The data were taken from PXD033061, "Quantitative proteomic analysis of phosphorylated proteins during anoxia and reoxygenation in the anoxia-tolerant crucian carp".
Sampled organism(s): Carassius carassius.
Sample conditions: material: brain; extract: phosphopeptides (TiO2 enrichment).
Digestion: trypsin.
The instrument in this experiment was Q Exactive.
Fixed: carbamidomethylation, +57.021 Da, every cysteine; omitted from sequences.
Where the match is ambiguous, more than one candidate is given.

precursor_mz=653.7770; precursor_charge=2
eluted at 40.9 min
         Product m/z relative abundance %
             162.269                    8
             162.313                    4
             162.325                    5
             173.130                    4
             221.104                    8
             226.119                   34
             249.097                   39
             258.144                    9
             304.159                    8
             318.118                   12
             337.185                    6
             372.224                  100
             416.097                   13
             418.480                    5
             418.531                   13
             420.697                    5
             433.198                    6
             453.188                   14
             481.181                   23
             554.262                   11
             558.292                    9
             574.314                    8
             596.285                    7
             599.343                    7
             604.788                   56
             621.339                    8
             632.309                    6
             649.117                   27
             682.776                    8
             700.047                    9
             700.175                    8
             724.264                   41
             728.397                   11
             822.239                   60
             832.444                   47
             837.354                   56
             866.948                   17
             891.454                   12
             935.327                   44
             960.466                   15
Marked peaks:
m/z 221.104: a(2)
m/z 226.119: internal PQ
m/z 249.097: b(2)
m/z 258.144: y(2)-NH3
m/z 318.118: b(3)-H3PO4
m/z 372.224: y(3)
m/z 416.097: b(3)
m/z 481.181: b(4)-H3PO4
m/z 599.343: y(5)
m/z 604.788: p-H3PO4++
m/z 724.264: b(6)-H3PO4
m/z 728.397: y(6)
m/z 822.239: b(6)
m/z 837.354: b(7)-H3PO4
m/z 891.454: y(7)
m/z 935.327: b(7)
m/z 960.466: y(8)-H3PO4
Leading candidate: [Gln->pyro-Glu]-QHS[Phospho]YENLPQK (firm)
Precursor error: +0.3 ppm; Residues whose order the peaks leave open: Q1-H2, P8-K10